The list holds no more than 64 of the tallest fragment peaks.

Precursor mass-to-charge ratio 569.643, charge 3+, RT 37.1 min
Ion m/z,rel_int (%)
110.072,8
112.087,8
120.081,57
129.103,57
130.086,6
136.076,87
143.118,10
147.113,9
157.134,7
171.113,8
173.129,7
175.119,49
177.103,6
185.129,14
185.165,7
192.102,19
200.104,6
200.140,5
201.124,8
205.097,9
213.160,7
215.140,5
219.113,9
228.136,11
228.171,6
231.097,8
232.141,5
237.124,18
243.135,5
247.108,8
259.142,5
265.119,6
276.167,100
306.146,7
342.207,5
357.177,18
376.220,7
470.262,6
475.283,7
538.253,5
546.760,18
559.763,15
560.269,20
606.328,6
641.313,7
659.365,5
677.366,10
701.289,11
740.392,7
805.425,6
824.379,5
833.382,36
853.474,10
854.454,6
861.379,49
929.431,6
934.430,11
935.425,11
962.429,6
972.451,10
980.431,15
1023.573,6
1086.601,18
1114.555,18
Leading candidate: YTEVKPALQAMVSAAK, confident, 99%
Modified residues: none; Molecular formula: C76H127N19O23S; Theoretical neutral mass: 1705.9073 Da; Cleavages seen: 8 of 15; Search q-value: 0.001
Assigned peaks: imm Y (136.076) | y1-H2O+ (129.103) | y11+ (1086.601) | a2+ (237.124) | y7+ (677.366) | y1+ (147.113) | b2-H2O+ (247.108) | y2-NH3+ (201.124) | y4+ (376.220) | y5+ (475.283) | b2+ (265.119) | y8+ (805.425) | y6+ (606.328) | y1-NH3+ (130.086) | y2-H2O+ (200.140)

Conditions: Protein cleavage by trypsin. Peptide fragmentation: HCD.